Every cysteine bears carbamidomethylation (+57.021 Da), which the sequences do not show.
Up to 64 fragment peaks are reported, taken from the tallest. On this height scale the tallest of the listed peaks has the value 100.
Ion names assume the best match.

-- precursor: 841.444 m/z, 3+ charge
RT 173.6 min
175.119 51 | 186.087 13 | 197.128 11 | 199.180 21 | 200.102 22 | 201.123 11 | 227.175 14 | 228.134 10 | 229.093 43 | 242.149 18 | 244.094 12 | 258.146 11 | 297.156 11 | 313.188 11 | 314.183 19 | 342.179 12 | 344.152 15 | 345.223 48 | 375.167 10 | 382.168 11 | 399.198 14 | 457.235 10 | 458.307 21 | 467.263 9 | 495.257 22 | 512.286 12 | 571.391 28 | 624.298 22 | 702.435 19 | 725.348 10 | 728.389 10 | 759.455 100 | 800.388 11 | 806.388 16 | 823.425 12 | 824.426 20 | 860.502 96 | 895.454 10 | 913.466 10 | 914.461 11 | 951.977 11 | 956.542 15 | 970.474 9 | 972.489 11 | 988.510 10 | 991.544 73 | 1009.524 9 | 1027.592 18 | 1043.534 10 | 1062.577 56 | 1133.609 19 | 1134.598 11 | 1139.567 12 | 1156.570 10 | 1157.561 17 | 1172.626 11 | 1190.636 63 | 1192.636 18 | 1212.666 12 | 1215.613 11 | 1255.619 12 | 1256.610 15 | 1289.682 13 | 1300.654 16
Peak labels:
y1 +R: 175.119
y3 +GI: 345.223
y4 +L: 458.307
y5 +L: 571.391
y6 +M: 702.435
y7 +G: 759.455
y8 +T: 860.502
y9 +M: 991.544
y10 +A: 1062.577
y11 +A: 1133.609
y12 +G: 1190.636
b3 +GGN: 229.093
b4 +L: 342.179
b5 +G: 399.198
b6 +L: 512.286
b10: 988.510
y12-H2O: 1172.626
b5-NH3: 382.168
b6-NH3: 495.257
b7-NH3: 624.298
b8-NH3: 725.348
b9-H2O: 823.425
b13-H2O: 1215.613
a4: 314.183
LL-CO internal: 199.180
GAA internal: 200.102
TV internal: 201.123
LL internal: 227.175
NL internal: 228.134
GTV internal: 258.146
AAMT internal: 375.167
Best hit: GGNLGLETVFSGTVGAAMTGMLLGIR (almost certain)
Formula: C109H184N30O34S2
Monoisotopic mass: 2521.3033 Da
Matched intensity: 68%
Backbone bonds with an ion: 16 of 25
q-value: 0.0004
Protein match: 5'-nucleotidase SurE (surE, Q1LG39)
Location: 101-126
Species: Cupriavidus metallidurans
Neutral mass: 2521.310 Da
Residues the ladder does not order: G1-N3, E7-F10, S11-V14, G24-I25

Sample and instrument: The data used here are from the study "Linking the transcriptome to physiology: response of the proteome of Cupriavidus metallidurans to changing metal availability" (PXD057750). Organism of origin: Cupriavidus metallidurans CH34. Experimental condition: medium: Tris-buffered mineral salt medium with sodium gluconate. The proteins were cleaved with trypsin. The instrument in this experiment was Orbitrap Exploris 480; ions were fragmented by HCD.